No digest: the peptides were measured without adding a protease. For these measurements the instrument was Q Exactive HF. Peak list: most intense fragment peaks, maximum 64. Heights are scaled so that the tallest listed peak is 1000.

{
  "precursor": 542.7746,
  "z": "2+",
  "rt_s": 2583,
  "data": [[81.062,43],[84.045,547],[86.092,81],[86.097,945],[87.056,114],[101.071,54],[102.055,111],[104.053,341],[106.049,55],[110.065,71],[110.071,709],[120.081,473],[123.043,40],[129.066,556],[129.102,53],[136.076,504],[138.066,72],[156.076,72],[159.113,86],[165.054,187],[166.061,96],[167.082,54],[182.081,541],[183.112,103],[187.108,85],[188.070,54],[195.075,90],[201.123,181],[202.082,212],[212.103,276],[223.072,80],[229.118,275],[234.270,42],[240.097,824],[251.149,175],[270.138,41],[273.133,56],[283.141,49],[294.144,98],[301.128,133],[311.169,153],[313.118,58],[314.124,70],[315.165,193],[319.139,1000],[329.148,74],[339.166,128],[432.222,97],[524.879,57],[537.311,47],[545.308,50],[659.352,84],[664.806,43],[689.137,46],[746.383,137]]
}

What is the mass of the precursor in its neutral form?
1083.535 Da; that is (m/z − 1.00728) times 2.

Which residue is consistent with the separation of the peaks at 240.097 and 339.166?
The spacing comes out at 99.069. That corresponds to valine (V), residue mass 99.068.

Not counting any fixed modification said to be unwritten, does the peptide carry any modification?
Yes, the peptide carries cyclisation to pyroglutamate on the N-terminus.

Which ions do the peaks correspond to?
y1 +Y at 182.081; y2 +H at 319.139; y3 +I at 432.222; y4 +L at 545.308; y5 +N at 659.352; y6 +S at 746.383; b2 +[Gln->pyro-Glu]-QQ at 240.097; b3 +V at 339.166; y2-H2O at 301.128; b2-NH3 at 223.072; a1 at 84.045; a2 at 212.103; a3 at 311.169; internal VS-CO at 159.113; internal VS at 187.108; internal SN at 202.082; internal IH at 251.149; internal QVS at 315.165; imm(L/I) at 86.097; imm(N) at 87.056; imm(Q) at 101.071; imm(H) at 110.071; imm(Y) at 136.076

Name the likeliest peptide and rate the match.
[Gln->pyro-Glu]-QQVSNLIHY
ID confidence: 0.99

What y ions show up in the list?
y1, y2, y3, y4, y5 and y6.